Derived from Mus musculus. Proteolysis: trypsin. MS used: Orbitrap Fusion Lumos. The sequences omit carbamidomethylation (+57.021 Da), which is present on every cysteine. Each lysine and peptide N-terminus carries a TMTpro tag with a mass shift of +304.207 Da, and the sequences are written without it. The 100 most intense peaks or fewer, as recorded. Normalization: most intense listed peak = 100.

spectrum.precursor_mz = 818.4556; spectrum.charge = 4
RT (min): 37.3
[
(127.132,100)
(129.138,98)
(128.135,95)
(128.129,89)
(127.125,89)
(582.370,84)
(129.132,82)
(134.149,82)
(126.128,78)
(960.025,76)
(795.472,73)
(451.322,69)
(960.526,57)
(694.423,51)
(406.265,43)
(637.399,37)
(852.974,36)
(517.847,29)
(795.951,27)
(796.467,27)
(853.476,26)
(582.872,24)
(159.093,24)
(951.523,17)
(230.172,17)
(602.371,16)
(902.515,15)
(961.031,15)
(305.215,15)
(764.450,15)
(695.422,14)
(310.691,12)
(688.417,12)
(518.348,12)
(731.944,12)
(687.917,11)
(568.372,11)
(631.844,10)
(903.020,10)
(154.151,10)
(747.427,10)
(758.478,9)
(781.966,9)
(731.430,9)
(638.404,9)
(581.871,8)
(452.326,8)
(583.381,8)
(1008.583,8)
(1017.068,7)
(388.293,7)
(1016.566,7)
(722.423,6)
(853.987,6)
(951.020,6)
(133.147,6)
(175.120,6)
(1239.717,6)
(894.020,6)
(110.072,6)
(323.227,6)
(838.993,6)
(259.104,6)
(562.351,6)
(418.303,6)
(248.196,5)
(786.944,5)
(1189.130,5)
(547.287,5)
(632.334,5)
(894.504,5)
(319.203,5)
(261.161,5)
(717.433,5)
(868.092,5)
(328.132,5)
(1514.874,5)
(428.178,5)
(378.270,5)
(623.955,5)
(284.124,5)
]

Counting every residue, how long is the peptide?
It has 23 residues.

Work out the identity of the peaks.
451.322: y1 +K | 637.399: y2 +W | 319.203: y2^2+ | 694.423: y3 +G | 795.472: y4 +T | 1008.583: y7 +GGV | 406.265: b1 +T | 517.847: b4^2+ +PVK | 582.370: b5^2+ +E | 687.917: b7^2+ +PN | 731.430: b8^2+ +S | 795.951: b9^2+ +E | 852.974: b10^2+ +N | 902.515: b11^2+ +V | 960.025: b12^2+ +D | 1016.566: b13^2+ +I | 1189.130: b18^2+ | 310.691: y2-17^2+ | 722.423: b8-18^2+ | 786.944: b9-18^2+ | 951.020: b12-18^2+ | 951.523: b12-17^2+ | 378.270: a1 | 259.104: int(SGGG) | 428.178: int(EPNS) | 562.351: int(KE) | 758.478: int(PVKE) | 159.093: imm. W | 305.215: whole tag | 126.128: reporter ion | 127.125: reporter ion | 127.132: reporter ion | 128.129: reporter ion | 128.135: reporter ion | 129.132: reporter ion | 129.138: reporter ion | 133.147: reporter ion | 134.149: reporter ion | 452.326: y1 isotope | 518.348: b4^2+ isotope | 582.872: b5^2+ isotope | 638.404: y2 isotope | 688.417: b7^2+ isotope | 695.422: y3 isotope | 853.476: b10^2+ isotope | 903.020: b11^2+ isotope | 960.526: b12^2+ isotope | 961.031: b12^2+ 2nd isotope | 1017.068: b13^2+ isotope

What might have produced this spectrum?
TPVKEPNSENVDISSGGGVTGWK - almost certain, 99%

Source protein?
Ras-related protein Rab-10 (Rab10, P61027), residues 174 to 196.

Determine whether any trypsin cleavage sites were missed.
The peptide has 1, after K4.